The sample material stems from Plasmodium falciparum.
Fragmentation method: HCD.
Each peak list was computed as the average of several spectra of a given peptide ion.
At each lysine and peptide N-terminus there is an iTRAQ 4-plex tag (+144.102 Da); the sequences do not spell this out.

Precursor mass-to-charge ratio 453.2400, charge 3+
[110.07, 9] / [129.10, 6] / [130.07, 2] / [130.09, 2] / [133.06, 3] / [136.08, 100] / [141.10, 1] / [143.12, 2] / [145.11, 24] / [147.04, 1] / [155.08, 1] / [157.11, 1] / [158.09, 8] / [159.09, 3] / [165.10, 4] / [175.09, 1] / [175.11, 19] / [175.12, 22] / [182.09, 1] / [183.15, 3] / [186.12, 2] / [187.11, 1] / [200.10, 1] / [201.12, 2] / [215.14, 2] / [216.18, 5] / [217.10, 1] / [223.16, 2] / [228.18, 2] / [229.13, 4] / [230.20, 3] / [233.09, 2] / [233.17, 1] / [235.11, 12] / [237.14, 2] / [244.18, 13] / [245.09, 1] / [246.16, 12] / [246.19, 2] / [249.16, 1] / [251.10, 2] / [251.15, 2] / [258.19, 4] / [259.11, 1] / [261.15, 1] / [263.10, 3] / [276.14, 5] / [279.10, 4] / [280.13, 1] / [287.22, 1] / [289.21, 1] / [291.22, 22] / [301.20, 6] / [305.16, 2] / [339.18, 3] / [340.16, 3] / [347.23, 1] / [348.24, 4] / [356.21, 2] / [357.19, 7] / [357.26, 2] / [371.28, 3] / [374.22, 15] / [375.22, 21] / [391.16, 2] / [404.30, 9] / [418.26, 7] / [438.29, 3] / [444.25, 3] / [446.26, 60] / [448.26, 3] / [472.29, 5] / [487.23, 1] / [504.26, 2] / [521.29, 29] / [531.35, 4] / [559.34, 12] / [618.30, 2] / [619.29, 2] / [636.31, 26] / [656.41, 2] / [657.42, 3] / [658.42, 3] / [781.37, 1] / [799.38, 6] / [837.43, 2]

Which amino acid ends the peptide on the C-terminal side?
That is arginine (R).

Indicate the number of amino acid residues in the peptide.
The peptide has 10 residues.

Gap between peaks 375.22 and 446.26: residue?
Taking the difference yields 71.04, in agreement with alanine (A), residue mass 71.04.

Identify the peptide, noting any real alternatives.
VMALYDFQAR (confidence 0.99)

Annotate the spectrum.
y1+ (175.12) | y2+ (246.16) | y3+ (374.22) | y4+ (521.29) | y4++ (261.15) | y5+ (636.31) | y6+ (799.38) | b1+ (244.18) | b2+ (375.22) | b3+ (446.26) | b4+ (559.34) | b6+ (837.43) | y1-H2O+ (157.11) | y1-NH3+ (158.09) | y2-NH3+ (229.13) | y3-H2O+ (356.21) | y3-NH3+ (357.19) | y4-NH3+ (504.26) | y5-H2O+ (618.30) | y5-NH3+ (619.29) | y6-H2O+ (781.37) | a1+ (216.18) | a2+ (347.23) | a3+ (418.26) | a4+ (531.35) | QA internal (200.10) | DF-CO internal (235.11) | YD-CO internal (251.10) | DF internal (263.10) | FQ internal (276.14) | YD internal (279.10) | DFQ internal (391.16) | imm Y (136.08) | cleaved tag (145.11)

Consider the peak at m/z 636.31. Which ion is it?
At m/z 636.31 the ion is y5+, which denotes the last 5 residues (DFQAR), charge 1+.

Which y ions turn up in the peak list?
y1, y2, y3, y4, y5 and y6.